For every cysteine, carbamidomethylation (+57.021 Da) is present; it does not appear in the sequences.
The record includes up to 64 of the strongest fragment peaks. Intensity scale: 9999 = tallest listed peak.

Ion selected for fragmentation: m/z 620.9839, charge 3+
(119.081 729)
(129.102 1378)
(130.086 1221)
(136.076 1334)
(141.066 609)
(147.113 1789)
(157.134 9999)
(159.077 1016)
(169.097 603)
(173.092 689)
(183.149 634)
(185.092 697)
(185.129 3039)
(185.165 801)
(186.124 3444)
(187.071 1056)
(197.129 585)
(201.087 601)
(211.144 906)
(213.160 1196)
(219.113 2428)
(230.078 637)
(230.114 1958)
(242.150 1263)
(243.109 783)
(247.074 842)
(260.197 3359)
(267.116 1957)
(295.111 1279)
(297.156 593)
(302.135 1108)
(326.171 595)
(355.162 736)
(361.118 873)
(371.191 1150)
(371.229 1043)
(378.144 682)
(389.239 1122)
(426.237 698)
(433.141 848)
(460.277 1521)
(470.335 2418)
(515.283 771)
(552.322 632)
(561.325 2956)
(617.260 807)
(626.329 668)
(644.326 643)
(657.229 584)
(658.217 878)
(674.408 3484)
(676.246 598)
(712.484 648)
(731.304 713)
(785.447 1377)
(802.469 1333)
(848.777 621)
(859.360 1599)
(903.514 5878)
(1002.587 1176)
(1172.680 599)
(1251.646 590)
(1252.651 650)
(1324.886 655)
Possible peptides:
1) AIGEMDNQVTQLTAELK: 99%
Modified residues: none; Calculated mass: 1859.9299 Da; Mass error: -0.0 ppm; Intensity explained: 64%; Backbone bonds with an ion: 14 of 16; Stretches of unproven order: A1-I2, M5-D6
Explained peaks: 129.102 is y1-H2O, 130.086 is y1-NH3, 147.113 is y1, 157.134 is a2, 159.077 is int GE-CO, 173.092 is int TA, 185.129 is b2, 187.071 is int GE, 201.087 is int AE, 230.078 is int DN, 230.114 is int TQ, 242.150 is b3, 243.109 is int NQ, 247.074 is int MD, 260.197 is y2, 302.135 is int TAE, 361.118 is int MDN, 371.191 is b4, 371.229 is y3-H2O, 389.239 is y3, 433.141 is int GEMD, 460.277 is y4, 561.325 is y5, 617.260 is b6, 674.408 is y6, 731.304 is b7, 785.447 is y7-NH3, 802.469 is y7, 859.360 is b8, 903.514 is y8, 1002.587 is y9

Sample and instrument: Proteolysis: trypsin. Data were collected on Q Exactive.